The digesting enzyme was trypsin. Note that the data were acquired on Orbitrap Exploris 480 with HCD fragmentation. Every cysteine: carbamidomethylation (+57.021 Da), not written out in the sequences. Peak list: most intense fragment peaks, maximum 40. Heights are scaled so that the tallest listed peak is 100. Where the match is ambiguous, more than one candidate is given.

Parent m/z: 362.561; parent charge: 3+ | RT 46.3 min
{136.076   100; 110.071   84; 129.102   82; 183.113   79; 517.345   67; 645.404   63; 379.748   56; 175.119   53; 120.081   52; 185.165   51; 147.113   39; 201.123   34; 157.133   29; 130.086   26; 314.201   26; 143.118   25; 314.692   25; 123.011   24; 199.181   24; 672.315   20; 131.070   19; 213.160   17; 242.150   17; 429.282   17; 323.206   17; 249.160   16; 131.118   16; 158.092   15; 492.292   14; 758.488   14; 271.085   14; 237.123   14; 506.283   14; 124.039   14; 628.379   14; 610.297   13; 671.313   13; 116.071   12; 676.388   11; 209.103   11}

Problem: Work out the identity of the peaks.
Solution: 158.092 y1-NH3 | 175.119 y1 | 201.123 a2 | 314.201 y5-H2O++ | 314.692 y5-NH3++ | 323.206 y5++ | 379.748 y6++ | 429.282 y7++ | 517.345 y4 | 628.379 y5-NH3 | 645.404 y5 | 758.488 y6

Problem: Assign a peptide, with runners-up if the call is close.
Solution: EVVLQTIKR (confidence 99%)

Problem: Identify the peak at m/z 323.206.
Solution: That's y5++ at m/z 323.206, in other words the last 5 residues (QTIKR), charge 2+.